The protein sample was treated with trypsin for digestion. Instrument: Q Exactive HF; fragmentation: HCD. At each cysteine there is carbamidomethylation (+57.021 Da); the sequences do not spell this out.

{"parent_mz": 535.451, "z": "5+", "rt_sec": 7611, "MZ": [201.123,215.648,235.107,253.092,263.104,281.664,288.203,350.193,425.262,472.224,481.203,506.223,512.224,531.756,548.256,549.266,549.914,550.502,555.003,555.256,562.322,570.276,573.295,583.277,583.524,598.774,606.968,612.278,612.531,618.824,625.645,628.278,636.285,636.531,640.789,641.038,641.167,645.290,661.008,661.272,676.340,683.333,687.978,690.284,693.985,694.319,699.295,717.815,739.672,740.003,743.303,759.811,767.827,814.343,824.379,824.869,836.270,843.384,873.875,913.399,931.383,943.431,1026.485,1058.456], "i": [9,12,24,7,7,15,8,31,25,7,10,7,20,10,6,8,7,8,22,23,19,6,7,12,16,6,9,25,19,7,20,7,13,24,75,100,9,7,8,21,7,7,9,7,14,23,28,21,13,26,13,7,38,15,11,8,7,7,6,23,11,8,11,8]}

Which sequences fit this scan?
IDDIHFDAVIHDSHDEDHHHLR
Reliability: 99%
Close rivals: none in contention

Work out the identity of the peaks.
201.123 a(2), 281.664 y(4)++, 288.203 y(2), 350.193 y(5)++, 425.262 y(3), 472.224 y(7)++, 481.203 int. DDIH, 512.224 y(12)+++, 549.914 y(13)+++, 562.322 y(4), 690.284 y(11)-H2O++, 693.985 y(17)+++, 694.319 y(17)+++ 13C, 699.295 y(11)++, 739.672 y(18)+++, 740.003 y(18)+++ 13C, 767.827 y(12)++, 824.379 y(13)++, 943.431 y(7), 1026.485 b(9), 1058.456 y(8)

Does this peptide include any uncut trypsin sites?
None present.